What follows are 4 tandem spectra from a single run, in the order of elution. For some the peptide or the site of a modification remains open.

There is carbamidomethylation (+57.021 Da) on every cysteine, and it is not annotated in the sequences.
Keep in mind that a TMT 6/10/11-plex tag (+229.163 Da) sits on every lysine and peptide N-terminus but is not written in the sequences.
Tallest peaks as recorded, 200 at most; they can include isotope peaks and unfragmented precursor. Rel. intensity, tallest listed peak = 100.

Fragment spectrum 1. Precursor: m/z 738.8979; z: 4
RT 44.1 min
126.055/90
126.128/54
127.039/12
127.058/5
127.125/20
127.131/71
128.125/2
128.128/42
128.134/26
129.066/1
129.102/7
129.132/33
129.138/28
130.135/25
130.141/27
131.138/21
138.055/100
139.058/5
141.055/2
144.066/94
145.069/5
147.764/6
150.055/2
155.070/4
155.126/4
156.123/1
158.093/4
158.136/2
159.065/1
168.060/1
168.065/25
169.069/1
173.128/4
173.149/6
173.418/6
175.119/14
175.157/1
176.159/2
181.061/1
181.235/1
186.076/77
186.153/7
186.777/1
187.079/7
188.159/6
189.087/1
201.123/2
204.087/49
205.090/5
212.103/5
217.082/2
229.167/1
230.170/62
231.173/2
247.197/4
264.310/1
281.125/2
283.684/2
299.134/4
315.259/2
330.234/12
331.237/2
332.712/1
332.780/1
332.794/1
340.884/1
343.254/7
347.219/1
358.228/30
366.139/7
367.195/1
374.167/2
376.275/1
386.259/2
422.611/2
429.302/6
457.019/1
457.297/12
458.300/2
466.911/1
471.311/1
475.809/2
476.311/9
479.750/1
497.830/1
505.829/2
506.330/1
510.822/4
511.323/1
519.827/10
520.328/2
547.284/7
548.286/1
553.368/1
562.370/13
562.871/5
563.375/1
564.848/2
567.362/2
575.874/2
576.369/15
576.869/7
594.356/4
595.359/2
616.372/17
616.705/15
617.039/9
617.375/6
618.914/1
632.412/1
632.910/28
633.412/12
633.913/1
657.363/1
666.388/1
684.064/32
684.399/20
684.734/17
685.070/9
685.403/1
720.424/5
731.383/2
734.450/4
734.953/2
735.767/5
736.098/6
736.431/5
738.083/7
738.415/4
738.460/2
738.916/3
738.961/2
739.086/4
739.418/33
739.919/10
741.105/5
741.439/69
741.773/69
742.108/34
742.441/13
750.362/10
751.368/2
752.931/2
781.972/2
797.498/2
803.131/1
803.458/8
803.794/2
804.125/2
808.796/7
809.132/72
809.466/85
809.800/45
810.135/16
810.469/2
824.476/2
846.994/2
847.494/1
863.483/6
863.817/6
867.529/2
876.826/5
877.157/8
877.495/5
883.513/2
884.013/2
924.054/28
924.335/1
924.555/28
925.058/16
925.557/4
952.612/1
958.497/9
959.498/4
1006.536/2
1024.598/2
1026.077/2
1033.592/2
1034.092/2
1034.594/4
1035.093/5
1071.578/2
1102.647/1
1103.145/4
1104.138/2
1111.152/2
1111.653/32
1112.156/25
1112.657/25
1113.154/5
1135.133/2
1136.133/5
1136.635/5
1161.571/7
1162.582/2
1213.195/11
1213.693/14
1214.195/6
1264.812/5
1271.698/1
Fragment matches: 138.055 oxonium HexNAc fragment; 144.066 oxonium HexNAc fragment; 809.466 Y1^3 M+1; 186.076 oxonium HexNAc-H2O; 809.132 Y1^3; 127.131 reporter ion; 741.773 Y0^3 M+1; 741.439 Y0^3; 230.170 whole tag; 126.128 reporter ion; 204.087 oxonium HexNAc; 809.800 Y1^3 M+2; 128.128 reporter ion; 742.108 Y0^3 M+2; 129.132 reporter ion; 1111.653 Y0^2; 358.228 b_1; 129.138 reporter ion; 632.910 b_7^2; 130.141 reporter ion; 128.134 reporter ion; 168.065 oxonium HexNAc-2H2O; 130.135 reporter ion; 1112.156 Y0^2 M+1; 1112.657 Y0^2 M+2; 131.138 reporter ion; 127.125 reporter ion; 810.135 Y1^3 M+3; 576.369 b_6^2; 175.119 y_1; 1213.693 Y1^2 M+1; 742.441 Y0^3 M+3; 457.297 b_2; 330.234 a_1; 633.412 b_7^2 M+1; 1213.195 Y1^2; 519.827 b_5^2; 958.497 y_9; 476.311 b_4^2; 576.869 b_6^2 M+1; 366.139 oxonium HexHexNAc; 187.079 oxonium HexNAc-H2O M+1; 547.284 y_5; 1214.195 Y1^2 M+2; 429.302 a_2; 139.058 oxonium HexNAc fragment M+1; 205.090 oxonium HexNAc M+1; 1113.154 Y0^2 M+3; 1264.812 b_7; 145.069 oxonium HexNAc fragment M+1; 212.103 int. PN; 299.134 int. PNS; 158.093 y_1-NH3; 594.356 b_3; 510.822 b_5-H2O^2; 959.498 y_9 M+1; 173.128 int. SI-CO; 217.082 int. SE; 567.362 b_6-H2O^2; 1071.578 y_10; 201.123 int. SI; 520.328 b_5^2 M+1; 884.013 y_14^2 M+1; 231.173 whole tag M+1; 1024.598 b_15^2; 781.972 b_10^2; 883.513 y_14^2; 458.300 b_2 M+1; 128.125 reporter ion; 595.359 b_3 M+1; 331.237 a_1 M+1; 281.125 int. PNS-H2O; 374.167 y_3-NH3; 1271.698 y_12; 169.069 oxonium HexNAc-2H2O M+1; 633.913 b_7^2 M+2; 479.750 y_9^2; 511.323 b_5-H2O^2 M+1; 548.286 y_5 M+1; 189.087 int. SE-CO
Assignment: QVHKSILPNSLGVSER + O-linked sugar of composition HexNAc2Hex2 (+730.264 Da) (site open)
Match confidence: 90%
Other contenders: none close

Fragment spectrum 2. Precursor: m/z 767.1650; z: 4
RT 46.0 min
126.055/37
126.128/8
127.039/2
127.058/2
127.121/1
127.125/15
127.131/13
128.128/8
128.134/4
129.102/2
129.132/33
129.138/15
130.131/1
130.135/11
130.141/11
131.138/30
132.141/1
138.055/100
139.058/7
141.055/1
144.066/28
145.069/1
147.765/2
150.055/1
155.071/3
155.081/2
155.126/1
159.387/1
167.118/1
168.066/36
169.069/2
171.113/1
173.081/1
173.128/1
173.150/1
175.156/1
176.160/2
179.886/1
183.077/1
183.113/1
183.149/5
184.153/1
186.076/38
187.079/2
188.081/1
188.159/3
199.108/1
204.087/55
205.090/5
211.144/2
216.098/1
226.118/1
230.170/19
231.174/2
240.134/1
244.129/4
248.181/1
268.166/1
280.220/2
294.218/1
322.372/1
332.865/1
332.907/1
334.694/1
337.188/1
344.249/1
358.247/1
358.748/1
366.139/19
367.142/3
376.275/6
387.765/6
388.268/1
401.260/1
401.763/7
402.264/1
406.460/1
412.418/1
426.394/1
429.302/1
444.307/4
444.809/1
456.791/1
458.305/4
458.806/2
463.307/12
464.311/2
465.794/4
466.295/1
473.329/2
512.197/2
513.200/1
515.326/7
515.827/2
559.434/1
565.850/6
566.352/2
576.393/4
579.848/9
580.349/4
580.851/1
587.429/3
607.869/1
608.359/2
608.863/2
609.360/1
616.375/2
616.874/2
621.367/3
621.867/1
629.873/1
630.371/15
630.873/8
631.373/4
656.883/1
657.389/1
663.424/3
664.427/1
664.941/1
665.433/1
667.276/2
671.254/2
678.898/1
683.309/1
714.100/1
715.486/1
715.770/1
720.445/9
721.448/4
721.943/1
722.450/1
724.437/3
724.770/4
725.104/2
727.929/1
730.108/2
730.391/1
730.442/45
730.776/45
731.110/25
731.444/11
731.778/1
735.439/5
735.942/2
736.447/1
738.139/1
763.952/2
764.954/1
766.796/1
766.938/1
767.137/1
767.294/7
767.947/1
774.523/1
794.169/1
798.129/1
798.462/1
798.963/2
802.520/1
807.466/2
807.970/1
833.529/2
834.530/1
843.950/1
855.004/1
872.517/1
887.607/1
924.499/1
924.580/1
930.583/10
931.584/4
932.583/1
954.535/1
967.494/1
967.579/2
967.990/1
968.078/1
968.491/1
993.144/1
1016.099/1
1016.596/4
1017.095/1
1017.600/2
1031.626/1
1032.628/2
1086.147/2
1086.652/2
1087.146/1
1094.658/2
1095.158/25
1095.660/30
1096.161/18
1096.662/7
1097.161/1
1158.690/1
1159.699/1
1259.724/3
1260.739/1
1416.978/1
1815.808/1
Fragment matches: no ion series assigned
Assignment: unidentified

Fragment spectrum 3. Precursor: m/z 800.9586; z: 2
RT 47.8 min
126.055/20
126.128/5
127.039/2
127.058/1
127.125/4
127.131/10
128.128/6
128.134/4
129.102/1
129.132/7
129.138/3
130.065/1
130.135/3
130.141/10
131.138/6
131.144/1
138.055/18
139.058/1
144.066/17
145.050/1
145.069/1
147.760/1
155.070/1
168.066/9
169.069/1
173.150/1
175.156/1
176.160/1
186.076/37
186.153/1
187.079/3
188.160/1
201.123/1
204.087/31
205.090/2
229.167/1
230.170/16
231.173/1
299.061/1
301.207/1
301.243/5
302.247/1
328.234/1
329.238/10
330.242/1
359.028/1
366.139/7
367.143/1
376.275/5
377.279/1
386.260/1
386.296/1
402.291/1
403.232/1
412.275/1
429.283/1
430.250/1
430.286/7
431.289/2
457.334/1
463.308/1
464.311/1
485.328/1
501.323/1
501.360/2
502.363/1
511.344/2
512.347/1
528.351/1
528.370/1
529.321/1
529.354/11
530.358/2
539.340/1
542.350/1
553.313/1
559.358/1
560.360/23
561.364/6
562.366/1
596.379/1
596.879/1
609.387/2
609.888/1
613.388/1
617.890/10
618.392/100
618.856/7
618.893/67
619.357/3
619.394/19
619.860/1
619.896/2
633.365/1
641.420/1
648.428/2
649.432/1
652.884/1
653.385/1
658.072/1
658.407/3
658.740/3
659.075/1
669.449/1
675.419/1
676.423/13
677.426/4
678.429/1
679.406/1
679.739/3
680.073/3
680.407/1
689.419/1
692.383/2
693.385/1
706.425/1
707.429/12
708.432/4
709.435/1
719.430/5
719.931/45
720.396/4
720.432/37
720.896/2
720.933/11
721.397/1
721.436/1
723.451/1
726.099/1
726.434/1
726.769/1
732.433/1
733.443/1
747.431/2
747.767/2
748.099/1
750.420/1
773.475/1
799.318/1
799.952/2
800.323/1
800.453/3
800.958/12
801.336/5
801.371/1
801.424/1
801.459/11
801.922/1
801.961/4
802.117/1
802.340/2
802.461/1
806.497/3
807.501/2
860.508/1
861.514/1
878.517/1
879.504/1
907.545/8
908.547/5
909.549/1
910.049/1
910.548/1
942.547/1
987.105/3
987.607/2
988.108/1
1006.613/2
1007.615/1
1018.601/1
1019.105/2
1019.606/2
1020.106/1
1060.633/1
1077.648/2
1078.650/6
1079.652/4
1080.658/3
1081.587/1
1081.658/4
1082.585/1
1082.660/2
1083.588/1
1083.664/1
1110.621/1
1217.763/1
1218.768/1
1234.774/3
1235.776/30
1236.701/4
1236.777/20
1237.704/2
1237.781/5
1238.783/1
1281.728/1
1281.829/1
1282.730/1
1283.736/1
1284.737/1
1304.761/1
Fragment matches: 618.392 Y0^2; 618.893 Y0^2 M+1; 719.931 Y1^2; 186.076 oxonium HexNAc-H2O; 720.432 Y1^2 M+1; 204.087 oxonium HexNAc; 1235.776 Y0; 560.360 y_3; 1236.777 Y0 M+1; 619.394 Y0^2 M+2; 138.055 oxonium HexNAc fragment; 144.066 oxonium HexNAc fragment; 230.170 whole tag; 676.423 b_4; 707.429 y_4; 800.958 precursor^2; 529.354 b_3; 720.933 Y1^2 M+2; 329.238 b_1; 127.131 reporter ion; 130.141 reporter ion; 168.066 oxonium HexNAc-2H2O; 907.545 y_6; 129.132 reporter ion; 430.286 b_2; 366.139 oxonium HexHexNAc; 128.128 reporter ion; 561.364 y_3 M+1; 131.138 reporter ion; 126.128 reporter ion; 1237.781 Y0 M+2; 301.243 a_1; 376.275 y_1; 908.547 y_6 M+1; 677.426 b_4 M+1; 127.125 reporter ion; 128.134 reporter ion; 708.432 y_4 M+1; 806.497 y_5; 658.407 b_4-H2O; 129.138 reporter ion; 130.135 reporter ion; 187.079 oxonium HexNAc-H2O M+1; 619.896 Y0^2 M+3; 648.428 a_4; 511.344 b_3-H2O; 501.360 a_3; 205.090 oxonium HexNAc M+1; 530.358 b_3 M+1; 807.501 y_5 M+1; 431.289 b_2 M+1; 721.436 Y1^2 M+3; 139.058 oxonium HexNAc fragment M+1; 463.308 y_2; 231.173 whole tag M+1; 145.069 oxonium HexNAc fragment M+1; 909.549 y_6 M+2; 330.242 b_1 M+1; 678.429 b_4 M+2; 169.069 oxonium HexNAc-2H2O M+1; 367.143 oxonium HexHexNAc M+1; 562.366 y_3 M+2; 1238.783 Y0 M+3; 377.279 y_1 M+1; 649.432 a_4 M+1; 502.363 a_3 M+1; 542.350 y_3-H2O; 709.435 y_4 M+2; 302.247 a_1 M+1; 689.419 y_4-H2O; 910.548 y_6 M+3; 131.144 reporter ion; 512.347 b_3-H2O M+1; 201.123 int. TV; 464.311 y_2 M+1
Assignment: VTVFPSK and O-linked sugar of composition HexNAc1Hex1 (+365.132 Da), position not fixed by the fragments
Match confidence: 90%
Other contenders: none close

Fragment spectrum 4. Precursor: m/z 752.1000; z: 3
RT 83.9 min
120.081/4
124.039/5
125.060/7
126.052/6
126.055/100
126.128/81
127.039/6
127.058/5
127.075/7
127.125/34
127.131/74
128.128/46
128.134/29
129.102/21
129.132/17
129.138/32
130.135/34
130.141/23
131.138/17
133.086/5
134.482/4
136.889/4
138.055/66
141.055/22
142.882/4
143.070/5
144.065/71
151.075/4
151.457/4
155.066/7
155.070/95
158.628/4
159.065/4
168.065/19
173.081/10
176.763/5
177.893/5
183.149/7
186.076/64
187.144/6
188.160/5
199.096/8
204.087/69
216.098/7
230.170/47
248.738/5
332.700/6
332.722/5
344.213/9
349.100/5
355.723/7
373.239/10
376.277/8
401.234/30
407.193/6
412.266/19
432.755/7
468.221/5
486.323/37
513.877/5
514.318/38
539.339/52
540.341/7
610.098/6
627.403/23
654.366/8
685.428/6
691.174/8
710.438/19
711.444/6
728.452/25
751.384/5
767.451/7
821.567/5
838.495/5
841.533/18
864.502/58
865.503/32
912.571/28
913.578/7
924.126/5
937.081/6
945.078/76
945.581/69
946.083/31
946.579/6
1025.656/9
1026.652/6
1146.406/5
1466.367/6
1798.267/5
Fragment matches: 126.128 reporter ion; 945.078 Y0^2; 127.131 reporter ion; 144.065 oxonium HexNAc fragment; 945.581 Y0^2 M+1; 204.087 oxonium HexNAc; 138.055 oxonium HexNAc fragment; 186.076 oxonium HexNAc-H2O; 864.502 y_5; 539.339 y_2; 230.170 whole tag; 128.128 reporter ion; 514.318 b_4; 486.323 a_4; 127.125 reporter ion; 130.135 reporter ion; 129.138 reporter ion; 865.503 y_5 M+1; 946.083 Y0^2 M+2; 401.234 b_3; 128.134 reporter ion; 912.571 b_8; 728.452 b_6; 627.403 b_5; 130.141 reporter ion; 710.438 b_6-H2O; 168.065 oxonium HexNAc-2H2O; 841.533 b_7; 129.132 reporter ion; 131.138 reporter ion; 373.239 a_3; 344.213 b_2; 1025.656 b_9; 654.366 y_3; 376.277 y_1; 767.451 y_4; 540.341 y_2 M+1; 432.755 y_5^2; 913.578 b_8 M+1; 711.444 b_6-H2O M+1; 1026.652 b_9 M+1; 946.579 Y0^2 M+3
Assignment: GGGLIT[+365.1322]LALPLDYK
Match confidence: 90%
Other contenders: none close
Modifications: O-linked sugar of composition HexNAc1Hex1 on T6 | Elemental formula: C97[13C]8H174N18[15N]2O33 | Theoretical neutral mass: 2253.2761 Da | Species: Homo sapiens | Stretches of unproven order: G1-G2

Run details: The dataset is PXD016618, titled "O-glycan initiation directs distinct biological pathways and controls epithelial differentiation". The specimen is from Homo sapiens. Reduction, alkylation, tryptic digestion, neuraminidase desialylation, TMT10plex labelling of wild type and GALNT1/2/3 knockout clones, Jacalin lectin weak affinity enrichment, high pH fractionation; nanoLC on Orbitrap Fusion with HCD/ETD fragmentation. Conditions of this sample: run type: fraction series; strain: HaCaT; material: keratinocyte cell line; extract: Jacalin lectin enriched desialylated O-glycopeptides; method: TMT10plex, Orbitrap Fusion, HCD/ETD; mixed conditions: wild type, GALNT1 knockout, GALNT2 knockout, GALNT3 knockout (three clones each); fraction: high pH fraction 7. The proteins underwent trypsin digestion.